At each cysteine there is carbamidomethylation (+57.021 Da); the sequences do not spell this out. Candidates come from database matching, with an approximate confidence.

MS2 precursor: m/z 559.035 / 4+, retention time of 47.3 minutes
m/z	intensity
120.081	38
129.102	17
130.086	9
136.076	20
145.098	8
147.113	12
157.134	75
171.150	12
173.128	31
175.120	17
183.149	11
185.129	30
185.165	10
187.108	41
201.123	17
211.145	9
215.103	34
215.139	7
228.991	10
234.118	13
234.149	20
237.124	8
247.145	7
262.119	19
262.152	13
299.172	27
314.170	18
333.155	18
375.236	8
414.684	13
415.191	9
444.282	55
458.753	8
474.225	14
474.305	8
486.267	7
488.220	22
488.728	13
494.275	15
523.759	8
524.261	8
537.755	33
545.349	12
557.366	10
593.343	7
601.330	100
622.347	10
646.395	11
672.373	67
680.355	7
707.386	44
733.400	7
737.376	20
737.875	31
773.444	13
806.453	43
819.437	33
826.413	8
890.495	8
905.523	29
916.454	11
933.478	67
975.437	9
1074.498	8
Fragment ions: y1+ (147.113), y2+ (234.149), y4+ (444.282), y5+ (557.366), y7+ (773.444), b7++ (414.684), b8+ (975.437), b8++ (488.220), b9+ (1074.498), b9++ (537.755), y1-H2O+ (129.102), y1-NH3+ (130.086), Imm-F (120.081)
Sequence: M(+15.99)KDHSNVFVIGDTTDIPISK
Match confidence: 90%
Modifications: oxidation on M1; Elemental formula: C97H157N25O33S; Monoisotopic mass: 2232.1096 Da; Cleavages seen: 8 of 19; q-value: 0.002; Neutral mass: 2232.111 Da

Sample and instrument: Sample details: organism: Metallosphaera javensis and Candidatus Micrarchaeota ARM-1; material: whole cells; treatment: co-culture with symbiont ARM-1. Proteins were cut into peptides with trypsin. MS2 spectra: HCD, acquired on Orbitrap Exploris 480.